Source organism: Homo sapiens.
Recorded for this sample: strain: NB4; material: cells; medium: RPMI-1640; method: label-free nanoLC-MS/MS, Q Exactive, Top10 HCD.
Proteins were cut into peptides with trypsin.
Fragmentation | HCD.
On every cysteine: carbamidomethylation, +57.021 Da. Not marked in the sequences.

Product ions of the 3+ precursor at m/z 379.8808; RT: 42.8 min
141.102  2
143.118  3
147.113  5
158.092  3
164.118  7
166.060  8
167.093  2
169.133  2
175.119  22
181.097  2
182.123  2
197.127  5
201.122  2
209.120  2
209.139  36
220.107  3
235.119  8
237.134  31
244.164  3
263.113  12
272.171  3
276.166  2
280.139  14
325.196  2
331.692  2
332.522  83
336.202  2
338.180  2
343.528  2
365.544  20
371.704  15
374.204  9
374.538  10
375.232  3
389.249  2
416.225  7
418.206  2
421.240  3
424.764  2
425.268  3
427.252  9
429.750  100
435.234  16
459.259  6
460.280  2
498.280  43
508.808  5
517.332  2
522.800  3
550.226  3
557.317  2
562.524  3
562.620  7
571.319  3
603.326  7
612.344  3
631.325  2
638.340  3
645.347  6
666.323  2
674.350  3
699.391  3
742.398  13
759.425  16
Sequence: (+43.01)-VHVPARPYR
Confidence: 0.99
Error: +0.2 ppm; Bonds covered: 7 of 8; Protein match: Proliferation marker protein Ki-67 (MKI67, P46013); Location: 727-735; Species: Homo sapiens; Order not shown by the fragments: A5-R6
Identified fragments:
158.092	y_1-NH3
169.133	VP-CO internal
175.119	y_1
197.127	VP internal
209.139	HV-CO internal
237.134	HV internal
280.139	b_2
325.196	PAR internal
331.692	y_5^2
332.522	y_8^3
338.180	y_2
371.704	y_6-NH3^2
374.204	p-NH3^3
374.538	p-NH3^3 13C
418.206	y_3-NH3
421.240	y_7-NH3^2
429.750	y_7^2
435.234	y_3
498.280	y_8^2
645.347	y_5-NH3
742.398	y_6-NH3
759.425	y_6